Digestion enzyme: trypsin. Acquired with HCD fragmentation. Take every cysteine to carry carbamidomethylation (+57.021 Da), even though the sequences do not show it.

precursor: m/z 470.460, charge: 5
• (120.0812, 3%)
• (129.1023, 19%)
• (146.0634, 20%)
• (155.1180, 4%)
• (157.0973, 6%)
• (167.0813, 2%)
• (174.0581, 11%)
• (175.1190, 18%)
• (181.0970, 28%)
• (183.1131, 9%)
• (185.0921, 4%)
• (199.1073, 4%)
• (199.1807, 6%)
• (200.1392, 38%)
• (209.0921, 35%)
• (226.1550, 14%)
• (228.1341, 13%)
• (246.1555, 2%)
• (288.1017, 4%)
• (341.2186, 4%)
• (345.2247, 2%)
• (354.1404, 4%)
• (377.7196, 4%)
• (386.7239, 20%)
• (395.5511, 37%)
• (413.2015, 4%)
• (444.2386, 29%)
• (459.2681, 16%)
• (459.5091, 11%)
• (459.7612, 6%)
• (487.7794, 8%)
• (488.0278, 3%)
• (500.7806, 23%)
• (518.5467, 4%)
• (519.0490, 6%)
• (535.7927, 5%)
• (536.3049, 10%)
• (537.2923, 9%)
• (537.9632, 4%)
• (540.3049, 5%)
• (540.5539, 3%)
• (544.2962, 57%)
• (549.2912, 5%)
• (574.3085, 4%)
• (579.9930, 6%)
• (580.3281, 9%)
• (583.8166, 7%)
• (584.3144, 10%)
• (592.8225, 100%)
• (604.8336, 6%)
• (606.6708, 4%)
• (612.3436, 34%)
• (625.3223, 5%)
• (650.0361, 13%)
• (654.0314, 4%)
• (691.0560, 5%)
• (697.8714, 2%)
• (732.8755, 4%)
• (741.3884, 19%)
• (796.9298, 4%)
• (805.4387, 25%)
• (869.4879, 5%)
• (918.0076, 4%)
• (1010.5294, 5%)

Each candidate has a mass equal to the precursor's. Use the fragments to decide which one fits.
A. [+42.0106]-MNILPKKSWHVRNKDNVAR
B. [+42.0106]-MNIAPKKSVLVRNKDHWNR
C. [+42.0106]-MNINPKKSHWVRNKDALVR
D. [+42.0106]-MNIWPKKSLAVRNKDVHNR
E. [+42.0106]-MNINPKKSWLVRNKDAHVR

A
Match counts for b and y ions: 17 for A, 4 for B, 4 for C, 5 for D and 4 for E.

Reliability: almost certain
Assignments:
- 612.3436: y15^3
- 805.4387: y13^2
- 146.0634: a1
- 741.3884: y12^2
- 175.1190: y1
- 459.2681: y4
- 650.0361: y16^3
- 174.0581: b1
- 536.3049: y9^2
- 580.3281: y14^3 isotope
- 537.2923: y13^3
- 579.9930: y14^3
- 604.8336: y10^2
- 869.4879: y14^2
- 918.0076: y15^2
- 732.8755: y12-17^2
- 341.2186: NIL internal
- 288.1017: b2
- 796.9298: y13-17^2
- 246.1555: y2
- 697.8714: y11^2
- 345.2247: y3